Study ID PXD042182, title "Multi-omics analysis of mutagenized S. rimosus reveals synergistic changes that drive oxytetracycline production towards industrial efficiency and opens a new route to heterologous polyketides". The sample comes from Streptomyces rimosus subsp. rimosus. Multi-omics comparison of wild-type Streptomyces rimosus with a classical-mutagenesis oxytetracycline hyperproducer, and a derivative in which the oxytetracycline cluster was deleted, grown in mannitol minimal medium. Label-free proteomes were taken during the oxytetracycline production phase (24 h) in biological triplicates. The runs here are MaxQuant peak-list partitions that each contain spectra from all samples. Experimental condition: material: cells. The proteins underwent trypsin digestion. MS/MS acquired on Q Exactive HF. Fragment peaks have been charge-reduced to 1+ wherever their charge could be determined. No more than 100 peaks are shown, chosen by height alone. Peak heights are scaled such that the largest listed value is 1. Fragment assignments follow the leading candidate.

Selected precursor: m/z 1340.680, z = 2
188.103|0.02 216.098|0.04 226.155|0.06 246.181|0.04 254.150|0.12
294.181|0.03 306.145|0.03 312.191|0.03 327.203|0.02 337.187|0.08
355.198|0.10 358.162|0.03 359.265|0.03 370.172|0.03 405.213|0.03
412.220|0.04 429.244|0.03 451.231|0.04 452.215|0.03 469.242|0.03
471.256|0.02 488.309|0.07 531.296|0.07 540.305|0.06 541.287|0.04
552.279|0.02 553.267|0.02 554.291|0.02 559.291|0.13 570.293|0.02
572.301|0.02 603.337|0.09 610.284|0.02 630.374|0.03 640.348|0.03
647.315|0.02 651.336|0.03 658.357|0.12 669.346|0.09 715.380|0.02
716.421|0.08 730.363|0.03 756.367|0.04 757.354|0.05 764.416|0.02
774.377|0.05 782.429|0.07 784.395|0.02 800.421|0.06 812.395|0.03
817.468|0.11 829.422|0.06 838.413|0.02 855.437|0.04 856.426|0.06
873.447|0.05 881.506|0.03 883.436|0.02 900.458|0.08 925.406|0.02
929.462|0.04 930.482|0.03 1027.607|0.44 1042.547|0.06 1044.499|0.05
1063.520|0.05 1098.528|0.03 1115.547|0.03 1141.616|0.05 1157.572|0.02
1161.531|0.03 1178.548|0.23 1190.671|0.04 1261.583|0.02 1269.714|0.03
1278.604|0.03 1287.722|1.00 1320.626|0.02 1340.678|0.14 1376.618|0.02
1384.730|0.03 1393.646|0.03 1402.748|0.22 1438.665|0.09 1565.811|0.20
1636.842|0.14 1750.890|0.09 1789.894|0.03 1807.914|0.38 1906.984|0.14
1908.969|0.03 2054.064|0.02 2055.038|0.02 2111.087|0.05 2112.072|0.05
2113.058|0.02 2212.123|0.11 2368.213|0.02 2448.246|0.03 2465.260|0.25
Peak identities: {"246.181": "y2", "359.265": "y3", "488.309": "y4", "603.337": "y5", "716.421": "y6", "817.468": "y7", "1027.607": "y9", "1190.671": "y10", "1287.722": "y11", "1402.748": "y12", "1565.811": "y13", "1636.842": "y14", "1750.890": "y15", "1807.914": "y16", "1906.984": "y17", "2054.064": "y18", "2111.087": "y19", "2212.123": "y20", "2368.213": "y22", "2465.260": "y23", "216.098": "b2", "370.172": "b4", "469.242": "b5", "570.293": "b6", "774.377": "b8", "873.447": "b9", "1115.547": "b12", "1278.604": "b13", "1393.646": "b14", "1269.714": "y11-H2O", "1384.730": "y12-H2O", "1789.894": "y16-H2O", "2448.246": "y23-NH3", "451.231": "b5-H2O", "452.215": "b5-NH3", "552.279": "b6-H2O", "553.267": "b6-NH3", "610.284": "b7-NH3", "756.367": "b8-H2O", "757.354": "b8-NH3", "855.437": "b9-H2O", "856.426": "b9-NH3", "1098.528": "b12-NH3", "1261.583": "b13-NH3", "1376.618": "b14-NH3", "188.103": "a2", "1340.678": "parent²⁺", "254.150": "int. PGV", "294.181": "int. PLT-H2O", "306.145": "int. TGF", "312.191": "int. PLT", "355.198": "int. TPGV", "358.162": "int. LDE", "405.213": "int. VTGF", "412.220": "int. PGVTG", "540.305": "int. PLTLD", "559.291": "int. PGVTGF", "669.346": "int. PLTLDE"}
Rank 1: NTPGVTGFVGNAYDPYPLTLDEIVK (prob. 0.99)
PTMs: none | Calculated mass: 2679.3432 Da | Explained intensity: 74% | Bonds covered: 21 of 24 | Residues whose order the peaks leave open: N1-T2, P17-L18, V24-K25